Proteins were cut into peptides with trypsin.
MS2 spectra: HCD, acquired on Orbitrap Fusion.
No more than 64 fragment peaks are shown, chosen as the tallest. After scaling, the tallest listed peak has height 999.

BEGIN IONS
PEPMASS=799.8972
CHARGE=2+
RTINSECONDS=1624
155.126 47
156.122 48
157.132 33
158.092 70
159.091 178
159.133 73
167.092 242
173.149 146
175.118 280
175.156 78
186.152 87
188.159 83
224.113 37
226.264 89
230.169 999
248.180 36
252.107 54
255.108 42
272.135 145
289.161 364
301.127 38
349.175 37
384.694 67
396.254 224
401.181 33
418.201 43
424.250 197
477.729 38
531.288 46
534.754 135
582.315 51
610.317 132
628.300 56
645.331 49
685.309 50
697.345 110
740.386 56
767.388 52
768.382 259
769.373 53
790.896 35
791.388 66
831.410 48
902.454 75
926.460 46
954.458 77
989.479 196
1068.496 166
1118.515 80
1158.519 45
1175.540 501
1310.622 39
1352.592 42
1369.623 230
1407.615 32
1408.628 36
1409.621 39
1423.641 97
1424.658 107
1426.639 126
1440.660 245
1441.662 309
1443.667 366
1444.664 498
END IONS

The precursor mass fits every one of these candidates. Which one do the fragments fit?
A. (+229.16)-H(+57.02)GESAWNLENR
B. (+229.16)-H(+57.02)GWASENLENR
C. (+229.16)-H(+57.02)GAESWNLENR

Candidate A, (+229.16)-H(+57.02)GESAWNLENR.

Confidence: very likely, 90%
Assignments: 175.118: y1, 289.161: y2, 418.201: y3, 531.288: y4, 645.331: y5, 831.410: y6, 902.454: y7, 989.479: y8, 1118.515: y9, 1175.540: y10, 424.250: b1, 610.317: b3, 697.345: b4, 768.382: b5, 384.694: b5^2+, 954.458: b6, 477.729: b6^2+, 1068.496: b7, 534.754: b7^2+, 1310.622: b9, 1424.658: b10, 158.092: y1-NH3, 272.135: y2-NH3, 401.181: y3-NH3, 628.300: y5-NH3, 1158.519: y10-NH3, 396.254: a1, 582.315: a3, 740.386: a5, 926.460: a6, 790.896: precursor-H2O^2+, 791.388: precursor-NH3^2+, 301.127: internal-WN, 159.091: imm. W, 230.169: whole tag